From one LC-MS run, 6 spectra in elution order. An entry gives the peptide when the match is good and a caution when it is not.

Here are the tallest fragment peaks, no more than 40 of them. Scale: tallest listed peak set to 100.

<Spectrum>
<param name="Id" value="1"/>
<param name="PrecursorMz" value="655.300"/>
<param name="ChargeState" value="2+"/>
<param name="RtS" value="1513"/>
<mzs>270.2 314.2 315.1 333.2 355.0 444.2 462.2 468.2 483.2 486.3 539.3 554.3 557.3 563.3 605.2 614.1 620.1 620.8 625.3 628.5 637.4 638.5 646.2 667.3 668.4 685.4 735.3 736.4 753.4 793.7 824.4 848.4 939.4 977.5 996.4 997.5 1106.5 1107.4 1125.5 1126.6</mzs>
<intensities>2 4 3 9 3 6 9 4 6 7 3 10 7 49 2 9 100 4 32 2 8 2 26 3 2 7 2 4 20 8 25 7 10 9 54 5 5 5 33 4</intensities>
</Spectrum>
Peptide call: ALEGDAQYEEK(+57.02)
Estimated confidence: 0.50
Not ruled out: ALEGDAQYEE(+57.02)K [0.25]
These differ only in where the modification sits.
Annotation, assuming the first:
y2: 333.2
y3: 462.2
y4: 625.3
y5: 753.4
y6: 824.4
y7: 939.4
y8: 996.4
y9: 1125.5
y9++: 563.3
y10++: 620.1
b3: 314.2
b5: 486.3
b6: 557.3
b7: 685.4
b8: 848.4
b9: 977.5
b10: 1106.5
y3-H2O: 444.2
y5-H2O: 735.3
y5-NH3: 736.4
y9-H2O++: 554.3
b5-H2O: 468.2
b6-H2O: 539.3
b7-H2O: 667.3
prec-H2O++: 646.2
y8 isotope: 997.5
y9 isotope: 1126.6

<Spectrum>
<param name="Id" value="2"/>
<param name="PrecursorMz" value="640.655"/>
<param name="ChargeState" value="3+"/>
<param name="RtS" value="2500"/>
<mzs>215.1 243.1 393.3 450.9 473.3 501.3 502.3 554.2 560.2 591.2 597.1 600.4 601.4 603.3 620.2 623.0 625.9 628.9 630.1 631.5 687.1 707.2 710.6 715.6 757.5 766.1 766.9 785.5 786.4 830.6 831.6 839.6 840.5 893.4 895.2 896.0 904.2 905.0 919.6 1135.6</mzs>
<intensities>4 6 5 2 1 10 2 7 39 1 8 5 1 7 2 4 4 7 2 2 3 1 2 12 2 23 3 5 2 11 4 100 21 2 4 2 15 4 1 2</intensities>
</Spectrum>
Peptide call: IEFTGNKETDK(+57.02)VYYR
Estimated confidence: 0.75
Not ruled out: nothing close
Annotation:
y3: 501.3
y4: 600.4
y5: 785.5
y5++: 393.3
y10++: 687.1
y11++: 715.6
y12++: 766.1
y13++: 839.6
y13+++: 560.2
y14++: 904.2
y14+++: 603.3
b2: 243.1
b8: 919.6
b10: 1135.6
b12++: 710.6
y13-H2O++: 830.6
y14-H2O++: 895.2
y14-H2O+++: 597.1
a2: 215.1
y3 isotope: 502.3
y4 isotope: 601.4
y5 isotope: 786.4

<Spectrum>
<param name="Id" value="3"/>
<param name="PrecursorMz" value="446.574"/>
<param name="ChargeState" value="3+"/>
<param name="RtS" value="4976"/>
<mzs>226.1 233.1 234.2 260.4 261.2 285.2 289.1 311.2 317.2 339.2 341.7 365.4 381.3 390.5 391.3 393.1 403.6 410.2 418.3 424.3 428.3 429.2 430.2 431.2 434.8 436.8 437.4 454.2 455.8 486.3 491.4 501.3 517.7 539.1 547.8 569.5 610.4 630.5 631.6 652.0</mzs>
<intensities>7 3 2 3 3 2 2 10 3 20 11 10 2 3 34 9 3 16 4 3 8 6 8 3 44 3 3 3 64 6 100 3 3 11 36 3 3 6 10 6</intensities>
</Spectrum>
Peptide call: ENLAEVLDKH(+57.02)L
Estimated confidence: 0.35
Not ruled out: ENLAEVLDK(+57.02)HL [0.35]
These differ only in where the modification sits.
Annotation, assuming the first:
y3: 454.2
y5++: 341.7
y6++: 391.3
y7++: 455.8
y8++: 491.4
y9++: 547.8
b4: 428.3
b2-H2O: 226.1
b3-H2O: 339.2
b4-H2O: 410.2

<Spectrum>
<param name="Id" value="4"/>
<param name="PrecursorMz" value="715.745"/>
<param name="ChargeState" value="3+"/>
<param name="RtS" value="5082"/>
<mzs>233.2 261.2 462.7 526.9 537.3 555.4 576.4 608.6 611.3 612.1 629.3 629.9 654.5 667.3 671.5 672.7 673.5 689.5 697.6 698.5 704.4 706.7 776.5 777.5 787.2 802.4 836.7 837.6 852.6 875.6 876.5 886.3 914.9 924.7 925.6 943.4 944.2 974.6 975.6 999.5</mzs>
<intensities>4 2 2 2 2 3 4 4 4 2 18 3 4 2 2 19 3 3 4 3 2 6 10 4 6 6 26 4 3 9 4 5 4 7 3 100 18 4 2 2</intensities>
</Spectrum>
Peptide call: FIGGVVNDPH(+57.02)KPVVAILGGAK
Estimated confidence: 0.55
Not ruled out: FIGGVVNDPHK(+57.02)PVVAILGGAK [0.15]
These differ only in where the modification sits.
Annotation, assuming the first:
y10: 924.7
y11++: 526.9
y13++: 672.7
y15++: 787.2
y16++: 836.7
y17++: 886.3
y19++: 943.4
b2: 261.2
b8: 802.4
b6-H2O: 555.4
a2: 233.2
y7 or y19+++: 629.3
y10 isotope: 925.6

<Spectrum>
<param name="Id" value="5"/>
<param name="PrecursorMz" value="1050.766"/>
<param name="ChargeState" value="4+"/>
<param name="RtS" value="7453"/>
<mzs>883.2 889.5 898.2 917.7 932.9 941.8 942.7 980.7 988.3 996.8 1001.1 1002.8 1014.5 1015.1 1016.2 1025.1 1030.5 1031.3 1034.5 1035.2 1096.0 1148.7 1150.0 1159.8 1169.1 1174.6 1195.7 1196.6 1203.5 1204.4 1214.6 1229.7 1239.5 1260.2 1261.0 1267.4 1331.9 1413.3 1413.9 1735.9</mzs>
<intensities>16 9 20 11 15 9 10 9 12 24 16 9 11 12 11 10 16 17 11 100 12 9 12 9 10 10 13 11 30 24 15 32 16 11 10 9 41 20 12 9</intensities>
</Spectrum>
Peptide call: VTNSITHNISQNEDKISQVVQWSN(+0.98)VAM(+15.99)EIADKWQNR
Estimated confidence: 0.35
Not ruled out: VTNSITHNISQNEDKISQVVQ(+0.98)WSNVAM(+15.99)EIADKWQNR [0.20]; VTNSITHNISQNEDKISQVVQWSNVAM(+15.99)EIADKWQN(+0.98)R [0.10]; VTNSITHNISQNEDKISQVVQWSNVAM(+15.99)EIADKWQ(+0.98)NR [0.05]
These differ only in where the modification sits.
Annotation, assuming the first:
y7: 917.7
y8: 1030.5
y21++: 1260.2
y25+++: 1002.8
y31+++: 1229.7
b9: 980.7
b11: 1195.7
b16++: 898.2
b21++: 1169.1
b17++ or b25+++: 941.8
y9 or b21-H2O++: 1159.8
b11 isotope: 1196.6

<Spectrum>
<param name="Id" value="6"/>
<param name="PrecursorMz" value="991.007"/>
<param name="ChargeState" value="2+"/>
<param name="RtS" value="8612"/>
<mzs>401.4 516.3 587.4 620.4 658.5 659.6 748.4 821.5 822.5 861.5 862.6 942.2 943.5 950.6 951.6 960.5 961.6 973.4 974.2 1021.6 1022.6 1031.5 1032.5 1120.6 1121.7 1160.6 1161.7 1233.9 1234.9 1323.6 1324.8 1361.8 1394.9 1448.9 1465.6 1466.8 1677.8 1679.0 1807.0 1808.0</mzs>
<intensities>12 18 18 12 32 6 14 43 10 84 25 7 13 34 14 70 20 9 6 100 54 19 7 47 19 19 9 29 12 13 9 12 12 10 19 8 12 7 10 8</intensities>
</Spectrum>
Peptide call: (+57.02)-VFDNSQLVAEYAADIIR
Estimated confidence: 0.70
Not ruled out: nothing close
Annotation:
y3: 401.4
y4: 516.3
y5: 587.4
y6: 658.5
y7: 821.5
y8: 950.6
y9: 1021.6
y10: 1120.6
y11: 1233.9
y12: 1361.8
y13: 1448.9
y15: 1677.8
b5: 620.4
b6: 748.4
b7: 861.5
b8: 960.5
b9: 1031.5
b10: 1160.6
b11: 1323.6
b12: 1394.9
b8-NH3: 943.5
b16 or y16-H2O: 1807.0
y6 isotope: 659.6
y7 isotope: 822.5
b7 isotope: 862.6
y8 isotope: 951.6
b8 isotope: 961.6
y9 isotope: 1022.6
b9 isotope: 1032.5
y10 isotope: 1121.7
b10 isotope: 1161.7
y11 isotope: 1234.9
b11 isotope: 1324.8
y15 isotope: 1679.0

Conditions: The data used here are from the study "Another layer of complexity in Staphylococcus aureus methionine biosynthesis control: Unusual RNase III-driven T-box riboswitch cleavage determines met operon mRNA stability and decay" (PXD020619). The origin of the sample is Staphylococcus aureus subsp. aureus str. Newman. Recorded for this sample: strain: Newman; material: cells; medium: chemically defined medium without methionine; treatment: methionine addition after methionine deprivation; dose: 10 mM methionine; time: 240 min after methionine addition; method: Orbitrap Elite, label-free. Protease used: trypsin. Tandem mass spectra were obtained by CID. Low-resolution MS/MS; allow 0.5 m/z on fragment masses.